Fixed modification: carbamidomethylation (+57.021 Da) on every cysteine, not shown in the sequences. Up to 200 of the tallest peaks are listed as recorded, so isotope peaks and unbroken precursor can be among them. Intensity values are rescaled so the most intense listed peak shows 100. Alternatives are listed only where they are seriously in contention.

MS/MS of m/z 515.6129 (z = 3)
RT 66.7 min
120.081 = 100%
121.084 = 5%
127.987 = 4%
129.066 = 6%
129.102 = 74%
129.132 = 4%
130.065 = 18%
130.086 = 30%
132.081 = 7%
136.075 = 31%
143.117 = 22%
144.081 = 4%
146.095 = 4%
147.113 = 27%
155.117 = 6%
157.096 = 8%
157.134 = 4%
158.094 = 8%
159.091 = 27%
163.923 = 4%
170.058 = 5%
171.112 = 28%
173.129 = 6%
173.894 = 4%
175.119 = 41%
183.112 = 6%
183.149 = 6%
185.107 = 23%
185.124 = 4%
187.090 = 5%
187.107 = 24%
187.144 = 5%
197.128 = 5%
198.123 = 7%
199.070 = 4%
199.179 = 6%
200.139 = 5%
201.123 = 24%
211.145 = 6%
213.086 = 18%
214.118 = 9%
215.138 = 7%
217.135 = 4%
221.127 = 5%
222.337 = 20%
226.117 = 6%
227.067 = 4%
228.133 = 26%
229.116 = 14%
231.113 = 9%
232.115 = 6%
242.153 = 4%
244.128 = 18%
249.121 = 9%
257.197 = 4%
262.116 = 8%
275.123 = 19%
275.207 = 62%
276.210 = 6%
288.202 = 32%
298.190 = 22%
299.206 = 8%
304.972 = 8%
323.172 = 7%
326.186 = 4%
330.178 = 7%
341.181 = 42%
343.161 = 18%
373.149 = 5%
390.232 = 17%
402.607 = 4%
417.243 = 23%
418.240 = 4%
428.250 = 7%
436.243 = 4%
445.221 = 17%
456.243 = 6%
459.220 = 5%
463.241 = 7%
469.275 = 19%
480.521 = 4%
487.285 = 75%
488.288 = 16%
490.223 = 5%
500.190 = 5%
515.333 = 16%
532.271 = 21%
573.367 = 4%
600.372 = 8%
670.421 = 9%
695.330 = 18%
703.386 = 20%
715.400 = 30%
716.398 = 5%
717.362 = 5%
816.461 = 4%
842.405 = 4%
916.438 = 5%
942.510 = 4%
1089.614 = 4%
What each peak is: y1 +K (147.113); y2 +K (275.207); y3 +N(+0.98) (390.232); y4 +P (487.285); y5 +L (600.372); y6 +D (715.400); y8 +NI (942.510); y9 +F (1089.614); b2 +LG (171.112); b3 +G (228.133); b5 +VE (456.243); b7 +FN (717.362); y1-H2O (129.102); y1-NH3 (130.086); y2-H2O (257.197); y3-NH3²⁺ (187.107); y4-H2O (469.275); a2 (143.117); a3 (200.139); a5 (428.250); internal GGV (214.118); internal PN(+0.98)K (341.181); internal NID (343.161); F immonium (120.081); F immonium M+1 (121.084); y2 M+1 (276.210); y4 M+1 (488.288); y6 M+1 (716.398)
Likeliest peptide: LGGVEFNIDLPN(+0.98)KK - 0.98
PTMs: deamidation on N12 | Mass error: -5.0 ppm | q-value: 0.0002 | Protein match: Copper transport protein ATOX1 (Atox1, O08997) | Location: 26-39 | Protein's organism: Mus musculus | Measured neutral mass: 1543.817 Da

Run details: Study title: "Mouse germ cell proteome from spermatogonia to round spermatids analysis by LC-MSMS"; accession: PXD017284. Sample: Mus musculus. Sample conditions: material: male germ cells; fraction: fraction 3. Peptides were generated by digestion with trypsin. The mass spectrometer used was Q Exactive HF, with HCD as the fragmentation method.